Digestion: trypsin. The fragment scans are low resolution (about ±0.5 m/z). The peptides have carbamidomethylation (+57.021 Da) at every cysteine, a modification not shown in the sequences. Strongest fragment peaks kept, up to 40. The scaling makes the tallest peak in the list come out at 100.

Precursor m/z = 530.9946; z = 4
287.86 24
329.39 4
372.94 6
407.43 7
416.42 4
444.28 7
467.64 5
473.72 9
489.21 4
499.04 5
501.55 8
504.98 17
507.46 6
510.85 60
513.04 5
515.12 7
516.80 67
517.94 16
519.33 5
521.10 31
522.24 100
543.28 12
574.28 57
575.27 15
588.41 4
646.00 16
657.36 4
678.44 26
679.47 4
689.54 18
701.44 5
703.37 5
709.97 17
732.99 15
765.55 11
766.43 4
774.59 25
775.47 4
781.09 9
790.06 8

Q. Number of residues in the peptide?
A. It has 19 residues.

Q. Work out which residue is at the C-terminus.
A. The residue is lysine (K).

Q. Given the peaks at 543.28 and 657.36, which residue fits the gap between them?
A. Subtraction gives 114.08, which matches the residue mass of asparagine (N) (114.04).

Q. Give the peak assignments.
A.
287.86,y5²⁺
329.39,b6²⁺
444.28,b4
516.80,b14³⁺
543.28,b5
574.28,y5
575.27,y5+i
646.00,y11²⁺ or b12²⁺
657.36,b6
689.54,y12²⁺
703.37,y6
709.97,b13²⁺
732.99,y13²⁺
765.55,b14-H2O²⁺
774.59,b14²⁺
781.09,y14-H2O²⁺
790.06,y14²⁺

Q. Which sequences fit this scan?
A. KEDAVNSSDKTDQEPDQSK - secure

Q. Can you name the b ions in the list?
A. b4, b5, b6, b13 and b14.

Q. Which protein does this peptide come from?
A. Uncharacterized protein (A0A8W8MCM9), residues 372 to 390 (other genes whose proteins hold it: 1).